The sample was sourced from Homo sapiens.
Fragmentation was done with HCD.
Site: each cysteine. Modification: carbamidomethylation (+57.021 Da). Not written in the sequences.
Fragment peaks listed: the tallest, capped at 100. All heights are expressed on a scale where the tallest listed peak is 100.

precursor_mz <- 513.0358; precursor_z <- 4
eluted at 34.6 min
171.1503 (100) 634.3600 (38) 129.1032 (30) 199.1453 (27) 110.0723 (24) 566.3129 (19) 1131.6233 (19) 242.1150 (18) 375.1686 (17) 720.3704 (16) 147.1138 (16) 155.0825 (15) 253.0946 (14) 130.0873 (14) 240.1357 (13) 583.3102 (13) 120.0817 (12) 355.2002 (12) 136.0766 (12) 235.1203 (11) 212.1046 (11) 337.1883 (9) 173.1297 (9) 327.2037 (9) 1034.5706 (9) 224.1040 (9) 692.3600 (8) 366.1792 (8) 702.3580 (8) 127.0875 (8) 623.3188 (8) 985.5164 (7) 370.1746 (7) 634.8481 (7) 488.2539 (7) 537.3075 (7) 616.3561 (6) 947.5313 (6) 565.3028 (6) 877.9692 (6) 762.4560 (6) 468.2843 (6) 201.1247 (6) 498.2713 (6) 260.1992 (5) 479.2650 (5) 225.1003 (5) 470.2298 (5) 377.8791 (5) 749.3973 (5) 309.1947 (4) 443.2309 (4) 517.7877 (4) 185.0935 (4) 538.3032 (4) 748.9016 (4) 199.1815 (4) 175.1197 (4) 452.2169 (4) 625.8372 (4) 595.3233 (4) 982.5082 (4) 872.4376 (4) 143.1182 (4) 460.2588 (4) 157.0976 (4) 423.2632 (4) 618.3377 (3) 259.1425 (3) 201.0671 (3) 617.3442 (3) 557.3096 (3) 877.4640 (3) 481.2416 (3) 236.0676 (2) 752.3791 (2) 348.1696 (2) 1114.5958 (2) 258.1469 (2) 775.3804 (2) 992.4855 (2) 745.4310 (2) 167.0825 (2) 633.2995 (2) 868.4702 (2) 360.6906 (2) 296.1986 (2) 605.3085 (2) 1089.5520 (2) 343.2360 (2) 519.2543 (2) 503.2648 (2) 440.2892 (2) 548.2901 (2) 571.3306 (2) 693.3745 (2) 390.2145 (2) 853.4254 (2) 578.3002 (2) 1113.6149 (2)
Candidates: {"VVPGSLIDHPSGQKPNYIK": "secure"}
PTMs: none; Calculated mass: 2048.1055 Da; Precursor mass error: +4.2 ppm; Matched intensity: 78%; Bonds covered: 14 of 18; Source protein: Protein SEC13 homolog (SEC13, P55735); Location: 162-180; Protein's organism: Homo sapiens; Observed mass: 2048.114 Da
Fragment annotation:
ion	m/z
Imm-H	110.07
PG-CO internal	127.09
y1-H2O	129.10
y1-NH3	130.09
Imm-Y	136.08
y1	147.11
PG internal	155.08
PS-CO internal	157.10
PS-H2O internal	167.08
a2	171.15
SL-CO internal	173.13
PS internal	185.09
b2	199.15
SL internal	201.12
PN internal	212.10
PGS-H2O internal	224.10
DH-CO internal	225.10
HP internal	235.12
GSL-H2O internal	240.14
PGS internal	242.12
DH internal	253.09
GSL internal	258.15
y2	260.20
b3	296.20
PGSL internal	355.20
IDH internal	366.18
PSGQ internal	370.17
PNY internal	375.17
y10^3+	377.88
y3	423.26
PGSLI internal	468.28
LIDH internal	479.27
PNYI internal	488.25
PSGQK internal	498.27
KPNY internal	503.26
y9^2+	517.79
y4	537.31
y10-H2O^2+	557.31
y10^2+	566.31
PGSLID internal	583.31
PSGQKP internal	595.32
y11-H2O^2+	625.84
y5	634.36
y11^2+	634.85
y12^2+	692.36
y6-NH3	745.43
y13^2+	748.90
y13^2+ isotope	749.40
y6	762.46
y16-H2O^2+	868.47
y16^2+	877.46
y16^2+ isotope	877.97
y8	947.53
y9	1034.57
y10-H2O	1113.61
y10-NH3	1114.60
y10	1131.62